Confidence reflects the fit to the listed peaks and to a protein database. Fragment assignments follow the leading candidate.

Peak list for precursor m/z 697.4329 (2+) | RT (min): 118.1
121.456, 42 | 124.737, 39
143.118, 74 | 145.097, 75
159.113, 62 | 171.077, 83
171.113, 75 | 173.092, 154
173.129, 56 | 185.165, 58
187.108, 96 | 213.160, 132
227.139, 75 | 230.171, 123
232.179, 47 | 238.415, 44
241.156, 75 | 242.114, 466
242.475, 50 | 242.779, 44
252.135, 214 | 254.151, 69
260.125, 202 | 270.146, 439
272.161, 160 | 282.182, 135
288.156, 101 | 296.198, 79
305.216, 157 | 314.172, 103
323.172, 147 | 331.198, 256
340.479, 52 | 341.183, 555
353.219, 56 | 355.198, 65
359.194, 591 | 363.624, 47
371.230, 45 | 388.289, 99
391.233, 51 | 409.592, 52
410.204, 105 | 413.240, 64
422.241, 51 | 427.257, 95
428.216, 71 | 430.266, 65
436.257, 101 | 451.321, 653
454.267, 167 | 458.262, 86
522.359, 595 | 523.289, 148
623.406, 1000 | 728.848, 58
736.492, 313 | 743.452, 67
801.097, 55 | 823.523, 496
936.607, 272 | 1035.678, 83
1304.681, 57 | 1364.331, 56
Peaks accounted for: 451.321 [y1]; 522.359 [y2]; 623.406 [y3]; 736.492 [y4]; 823.523 [y5]; 936.607 [y6]; 1035.678 [y7]; 187.108 [b2]; 288.156 [b3]; 359.194 [b4]; 458.262 [b5]; 270.146 [b3-H2O]; 341.183 [b4-H2O]; 159.113 [a2]; 331.198 [a4]; 430.266 [a5]; 143.118 [internal-AV-CO]; 145.097 [internal-TA-CO]; 171.113 [internal-AV]; 173.092 [internal-TA]; 185.165 [internal-VL-CO]; 213.160 [internal-VL]; 242.114 [internal-STA-H2O]; 254.151 [internal-TAV-H2O]; 260.125 [internal-STA]; 272.161 [internal-TAV]; 371.230 [internal-AVLS]; 305.216 [tag ion]
Likeliest peptide: VSTAVLSITAK[TMTpro] (99%)
Modifications: a TMTpro tag on K11
Monoisotopic mass: 1392.8513 Da
Matched intensity: 72%
Bonds covered: 9 of 10
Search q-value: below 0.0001
Source protein: 26S proteasome non-ATPase regulatory subunit 1 (Psmd1, Q3TXS7)
Residues: 828-838
Protein's organism: Mus musculus

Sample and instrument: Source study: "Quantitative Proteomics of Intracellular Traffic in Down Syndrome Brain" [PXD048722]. The sample originates from Mus musculus. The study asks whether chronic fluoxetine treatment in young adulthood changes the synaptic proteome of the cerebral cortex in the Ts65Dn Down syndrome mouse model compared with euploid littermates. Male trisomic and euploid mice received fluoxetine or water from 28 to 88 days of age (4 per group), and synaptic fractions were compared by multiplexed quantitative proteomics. Sample details: strain: Ts65Dn x B6C3F1 offspring; material: cerebral cortex synaptic fraction; extract: Triton-insoluble synaptic fraction. The sample was digested using trypsin. Mass spectrometer: Orbitrap Fusion.